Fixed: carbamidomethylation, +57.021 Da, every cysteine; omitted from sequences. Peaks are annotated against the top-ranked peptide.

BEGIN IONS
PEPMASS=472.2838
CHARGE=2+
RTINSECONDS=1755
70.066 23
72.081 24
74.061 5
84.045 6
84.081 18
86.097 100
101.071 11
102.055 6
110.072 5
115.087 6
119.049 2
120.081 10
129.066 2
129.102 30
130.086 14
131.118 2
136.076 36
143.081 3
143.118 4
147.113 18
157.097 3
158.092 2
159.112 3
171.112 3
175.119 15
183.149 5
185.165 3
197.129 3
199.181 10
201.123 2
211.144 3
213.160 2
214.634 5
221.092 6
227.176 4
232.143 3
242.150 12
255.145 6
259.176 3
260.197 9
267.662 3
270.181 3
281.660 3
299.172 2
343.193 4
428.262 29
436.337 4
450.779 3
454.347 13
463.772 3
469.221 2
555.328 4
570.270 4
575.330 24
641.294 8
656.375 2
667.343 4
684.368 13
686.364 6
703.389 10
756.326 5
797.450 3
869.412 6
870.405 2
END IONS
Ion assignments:
147.113 → y_1
260.197 → y_2
157.097 → b_1
555.328 → b_4
684.368 → b_5
797.450 → b_6
130.086 → y_1-NH3
667.343 → b_5-NH3
129.102 → a_1
656.375 → a_5
463.772 → precursor-NH3^2
84.045 → Imm-E-H2O
84.081 → Imm-K-NH3
86.097 → Imm-L/I
102.055 → Imm-E
Top candidate: [+43.0058]-IREIELK, 35%
Measured neutral mass: 942.553 Da

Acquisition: Sample organism: Mus musculus. Experimental condition: strain: RAW264.7; material: macrophage cell line whole-cell lysate; time: 20 minutes; extract: anti-Gpr54 immunoprecipitation, on-bead tryptic digest. Cleaved with trypsin. Instrument = Q Exactive; fragmentation = HCD.